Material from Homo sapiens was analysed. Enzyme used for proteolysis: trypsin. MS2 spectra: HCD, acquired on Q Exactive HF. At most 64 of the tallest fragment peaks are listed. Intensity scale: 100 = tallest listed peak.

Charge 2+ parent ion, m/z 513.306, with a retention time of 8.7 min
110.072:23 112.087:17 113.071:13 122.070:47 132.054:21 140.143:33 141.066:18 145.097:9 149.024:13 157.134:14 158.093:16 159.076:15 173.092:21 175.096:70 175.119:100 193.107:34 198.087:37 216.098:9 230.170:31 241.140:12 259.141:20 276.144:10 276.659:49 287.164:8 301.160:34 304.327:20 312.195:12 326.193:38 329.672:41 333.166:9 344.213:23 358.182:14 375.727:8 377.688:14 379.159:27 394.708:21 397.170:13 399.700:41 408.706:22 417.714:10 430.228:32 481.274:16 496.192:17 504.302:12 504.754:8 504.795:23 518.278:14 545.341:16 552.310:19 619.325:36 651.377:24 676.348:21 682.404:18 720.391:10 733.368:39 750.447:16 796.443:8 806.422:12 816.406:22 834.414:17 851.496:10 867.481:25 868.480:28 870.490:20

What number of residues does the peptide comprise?
7 amino acid residues.

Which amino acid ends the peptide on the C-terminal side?
That is arginine (R).

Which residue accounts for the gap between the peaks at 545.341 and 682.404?
Taking the difference yields 137.063, in agreement with histidine (H), residue mass 137.059.

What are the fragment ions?
  175.12 y1 +R
  545.34 y5
  682.40 y6 +H
  344.21 b1 +[TMT6plex]-N
  481.27 b2 +H
  552.31 b3 +A
  651.38 b4 +V
  326.19 b4^2
  750.45 b5 +V
  375.73 b5^2
  851.50 b6 +T
  158.09 y1-NH3
  259.14 y2-NH3
  504.30 parent-H2O^2
  504.80 parent-NH3^2
  110.07 immonium H
  112.09 immonium R-NH3
  230.17 intact tag

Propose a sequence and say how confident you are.
[TMT6plex]-NHAVVTR [98%]

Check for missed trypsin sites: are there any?
Missed cleavages: none.

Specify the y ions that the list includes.
y1, y5 and y6.

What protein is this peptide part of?
Serotransferrin (TF, P02787), residues 603 to 609.